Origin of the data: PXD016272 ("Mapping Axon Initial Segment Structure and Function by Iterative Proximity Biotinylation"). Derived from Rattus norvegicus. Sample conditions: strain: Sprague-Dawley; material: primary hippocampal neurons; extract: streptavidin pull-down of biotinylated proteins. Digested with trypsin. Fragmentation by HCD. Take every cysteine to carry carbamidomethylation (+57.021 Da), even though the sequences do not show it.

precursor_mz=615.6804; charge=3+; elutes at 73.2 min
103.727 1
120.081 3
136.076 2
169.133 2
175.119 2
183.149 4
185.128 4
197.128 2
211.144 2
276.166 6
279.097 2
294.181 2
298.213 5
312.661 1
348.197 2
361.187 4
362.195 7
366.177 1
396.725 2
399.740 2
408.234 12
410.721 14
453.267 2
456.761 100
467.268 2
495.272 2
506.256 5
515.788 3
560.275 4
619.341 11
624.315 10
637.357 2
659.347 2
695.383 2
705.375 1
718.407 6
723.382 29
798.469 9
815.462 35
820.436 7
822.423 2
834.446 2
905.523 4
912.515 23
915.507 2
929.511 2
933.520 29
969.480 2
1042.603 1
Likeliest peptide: PLFHEVPIPPVITETR
P(correct): 0.99
Modified residues: none
Elemental formula: C87H137N21O23
Mass error: -0.1 ppm
Share of listed intensity explained: 87%
Protein match: Ankyrin-3 (Ank3, O70511)
Residues: 2142-2157
Taxon: Rattus norvegicus
Peak annotations: 120.08 imm(F); 169.13 VP-CO internal; 175.12 y1; 183.15 a2; 197.13 VP internal; 211.14 b2; 276.17 y2; 294.18 PPV internal; 312.66 b5^2; 362.20 b6^2; 366.18 HEV internal; 408.23 y7^2; 410.72 b7^2; 456.76 y8^2; 467.27 b8^2; 495.27 b4; 506.26 y4; 515.79 b9^2; 619.34 y5; 624.32 b5; 637.36 PPVITE internal; 695.38 a6; 705.38 b6-H2O; 718.41 y6; 723.38 b6; 815.46 y7; 820.44 b7; 905.52 a8; 912.52 y8; 915.51 b8-H2O; 933.52 b8